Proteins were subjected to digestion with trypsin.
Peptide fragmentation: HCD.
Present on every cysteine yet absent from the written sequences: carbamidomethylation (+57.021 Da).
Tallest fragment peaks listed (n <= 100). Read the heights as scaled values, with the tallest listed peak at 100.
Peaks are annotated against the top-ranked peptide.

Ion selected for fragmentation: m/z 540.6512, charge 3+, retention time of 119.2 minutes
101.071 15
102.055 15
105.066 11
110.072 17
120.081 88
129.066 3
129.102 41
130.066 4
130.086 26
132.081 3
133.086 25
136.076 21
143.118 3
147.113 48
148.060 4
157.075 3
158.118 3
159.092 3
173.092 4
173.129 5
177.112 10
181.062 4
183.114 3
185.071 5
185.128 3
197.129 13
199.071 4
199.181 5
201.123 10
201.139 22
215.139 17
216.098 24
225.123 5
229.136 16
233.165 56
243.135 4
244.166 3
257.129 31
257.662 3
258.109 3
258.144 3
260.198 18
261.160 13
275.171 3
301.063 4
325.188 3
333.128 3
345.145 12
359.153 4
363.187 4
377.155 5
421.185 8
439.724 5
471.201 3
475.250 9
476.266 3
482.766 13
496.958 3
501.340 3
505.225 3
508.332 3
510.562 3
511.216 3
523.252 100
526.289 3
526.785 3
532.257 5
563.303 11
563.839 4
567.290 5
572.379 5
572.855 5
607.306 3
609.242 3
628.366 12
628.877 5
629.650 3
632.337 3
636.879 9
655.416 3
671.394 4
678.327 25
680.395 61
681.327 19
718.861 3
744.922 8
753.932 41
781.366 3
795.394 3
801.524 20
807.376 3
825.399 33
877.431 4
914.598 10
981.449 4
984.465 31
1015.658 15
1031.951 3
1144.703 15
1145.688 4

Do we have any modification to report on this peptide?
None to report.

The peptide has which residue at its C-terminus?
Lysine, i.e. K.

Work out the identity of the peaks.
147.11 y1 +K
260.20 y2 +L
501.34 y4 +QI
572.38 y5 +A
801.52 y7 +TK
914.60 y8 +L
1015.66 y9 +T
508.33 y9++
1144.70 y10 +E
572.86 y10++
636.88 y11++ +Q
680.40 y12++ +S
753.93 y13++ +F
261.16 b2 +IF
129.10 y1-H2O
130.09 y1-NH3
563.84 y10-H2O++
628.37 y11-NH3++
671.39 y12-H2O++
744.92 y13-H2O++
233.17 a2
101.07 Imm-Q
102.06 Imm-E
120.08 Imm-F

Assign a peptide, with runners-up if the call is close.
IFSQETLTKAQILK, probability 99%

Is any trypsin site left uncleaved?
The sequence shows 1: after K9.

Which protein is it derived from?
Prenylcysteine oxidase 1 (PCYOX1, Q9UHG3), residues 407 to 420.